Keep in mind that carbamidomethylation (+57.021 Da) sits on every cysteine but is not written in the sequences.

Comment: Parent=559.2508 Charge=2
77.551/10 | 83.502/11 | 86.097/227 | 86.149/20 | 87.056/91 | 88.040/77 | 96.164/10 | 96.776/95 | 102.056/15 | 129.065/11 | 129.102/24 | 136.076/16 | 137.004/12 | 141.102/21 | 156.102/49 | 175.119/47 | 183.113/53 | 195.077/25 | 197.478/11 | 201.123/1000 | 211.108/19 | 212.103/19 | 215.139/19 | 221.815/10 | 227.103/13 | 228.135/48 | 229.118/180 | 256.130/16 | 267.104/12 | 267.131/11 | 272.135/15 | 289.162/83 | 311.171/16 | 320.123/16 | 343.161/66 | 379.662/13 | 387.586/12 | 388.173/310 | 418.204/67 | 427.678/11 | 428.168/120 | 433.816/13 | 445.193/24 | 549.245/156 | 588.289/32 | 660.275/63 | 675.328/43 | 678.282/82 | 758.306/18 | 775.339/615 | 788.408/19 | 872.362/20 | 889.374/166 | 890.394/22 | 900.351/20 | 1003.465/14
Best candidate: DINPEMENR
Probability: 0.99
Elemental formula: C44H72N14O18S | Precursor error: +0.1 ppm | Intensity explained: 82% | Backbone bonds with an ion: 7 of 8 | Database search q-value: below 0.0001 | Precursor neutral mass: 1116.487 Da | Stretches of unproven order: D1-I2
Ions assigned:
m/z 86.097: Imm-L/I
m/z 87.056: Imm-N
m/z 88.040: a1
m/z 102.056: Imm-E
m/z 175.119: y1
m/z 201.123: a2
m/z 211.108: b2-H2O
m/z 212.103: int. NP
m/z 227.103: int. PE
m/z 228.135: int. IN
m/z 229.118: b2
m/z 272.135: y2-NH3
m/z 289.162: y2
m/z 343.161: b3
m/z 379.662: y6-NH3 2+
m/z 388.173: y6 2+
m/z 418.204: y3
m/z 445.193: y7 2+
m/z 549.245: y4
m/z 660.275: y5-H2O
m/z 678.282: y5
m/z 758.306: y6-NH3
m/z 775.339: y6
m/z 872.362: y7-NH3
m/z 889.374: y7

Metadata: Organisms in this study: Escherichia coli and Bacillus subtilis subsp. subtilis 6051-HGW. Cell pellets lysed in SDS/DTT buffer at 95 °C, FASP tryptic digestion; 400-800 ng peptides on C18 precolumn and 50 cm PepMap C18 column, 140 min gradient, Q Exactive Plus, MS1 resolution 70,000, data-dependent MS/MS. Proteins were proteolysed with trypsin. Data were collected with HCD fragmentation on Q Exactive Plus.